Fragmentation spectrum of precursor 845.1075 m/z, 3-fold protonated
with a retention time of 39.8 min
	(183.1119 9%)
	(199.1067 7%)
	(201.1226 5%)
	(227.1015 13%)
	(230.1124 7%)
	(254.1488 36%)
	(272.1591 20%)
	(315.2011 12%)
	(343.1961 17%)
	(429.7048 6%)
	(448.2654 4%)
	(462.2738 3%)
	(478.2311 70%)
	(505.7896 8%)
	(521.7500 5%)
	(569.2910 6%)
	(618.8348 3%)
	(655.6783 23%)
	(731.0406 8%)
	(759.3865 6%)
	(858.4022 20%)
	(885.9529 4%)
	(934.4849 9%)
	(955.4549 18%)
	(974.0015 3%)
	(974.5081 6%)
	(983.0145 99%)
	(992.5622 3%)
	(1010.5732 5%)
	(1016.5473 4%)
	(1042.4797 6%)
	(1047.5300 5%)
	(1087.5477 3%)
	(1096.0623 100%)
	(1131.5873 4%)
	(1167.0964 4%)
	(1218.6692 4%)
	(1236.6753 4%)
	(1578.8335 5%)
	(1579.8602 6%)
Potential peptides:
1) LSAAPEPPPRPPPALSPPGSGPGSGSR (good)
Chemical formula: C111H177N33O35
Monoisotopic mass: 2532.3085 Da
Error: -3.1 ppm
Share of listed intensity explained: 87%
Species: Homo sapiens
Precursor neutral mass: 2532.301 Da
Residues whose order the peaks leave open: L1-S2, P8-R10, P11-L15, P18-R27
Assigned peaks:
858.4022,y10
429.7048,y10++
955.4549,y11
478.2311,y11++
1042.4797,y12
521.7500,y12++
759.3865,y17++
934.4849,y20++
983.0145,y21++
1047.5300,y22++
1096.0623,y23++
1131.5873,y24++
1167.0964,y25++
201.1226,b2
272.1591,b3
343.1961,b4
569.2910,b6
1016.5473,b10
974.0015,y21-H2O++
974.5081,y21-NH3++
1087.5477,y23-NH3++
183.1119,b2-H2O
254.1488,b3-H2O
315.2011,a4
199.1067,internal-PE-CO
227.1015,internal-PE
230.1124,internal-SAA
448.2654,internal-PPPR

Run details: Species of origin: Homo sapiens. MS2 fragmentation method: HCD.